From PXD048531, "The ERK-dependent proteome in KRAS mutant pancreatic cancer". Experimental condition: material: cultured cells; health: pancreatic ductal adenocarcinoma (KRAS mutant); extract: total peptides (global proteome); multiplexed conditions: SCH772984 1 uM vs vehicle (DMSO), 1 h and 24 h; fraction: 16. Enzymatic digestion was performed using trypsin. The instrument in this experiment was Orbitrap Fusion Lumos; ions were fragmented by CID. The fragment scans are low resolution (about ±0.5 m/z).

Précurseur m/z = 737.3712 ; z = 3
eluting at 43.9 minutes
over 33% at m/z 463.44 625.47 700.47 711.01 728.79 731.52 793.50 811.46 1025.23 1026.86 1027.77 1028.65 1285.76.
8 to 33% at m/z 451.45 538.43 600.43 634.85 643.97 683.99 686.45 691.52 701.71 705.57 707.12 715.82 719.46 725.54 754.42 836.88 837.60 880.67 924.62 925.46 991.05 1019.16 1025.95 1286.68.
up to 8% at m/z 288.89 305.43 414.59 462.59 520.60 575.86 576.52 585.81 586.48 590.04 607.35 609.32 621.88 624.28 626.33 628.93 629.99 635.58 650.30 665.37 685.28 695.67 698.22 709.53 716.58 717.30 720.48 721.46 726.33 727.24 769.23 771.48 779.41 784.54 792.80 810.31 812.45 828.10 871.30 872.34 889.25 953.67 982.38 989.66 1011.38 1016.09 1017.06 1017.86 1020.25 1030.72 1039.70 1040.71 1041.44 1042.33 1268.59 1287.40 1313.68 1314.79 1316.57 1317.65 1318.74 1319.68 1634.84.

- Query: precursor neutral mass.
  The calculation (m/z − 1.00728) × 3 returns 2209.092 Da.

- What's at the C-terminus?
  K = lysine.

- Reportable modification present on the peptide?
  Yes. To be listed: a TMTpro tag on the N-terminus, carbamidomethylation on C7 and a TMTpro tag on K14.

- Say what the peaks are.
  451.45: y1
463.44: b5^2
538.43: y2
576.52: b2
586.48: y8^2
600.43: b7^2
607.35: y3-H2O
625.47: y3
626.33: y3 M+1
691.52: b9-H2O^2
700.47: b9^2
728.79: b10^2
731.52: precursor-H2O^3
754.42: y4
793.50: b11^2
811.46: y5
812.45: y5 M+1
836.88: b12^2
880.67: b13^2
924.62: y6
1039.70: b6
1285.76: y9
1634.84: y12

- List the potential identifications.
  (+304.21)-RDSFDNC(+57.02)SLGESSK(+304.21)
Chance of being right: 99%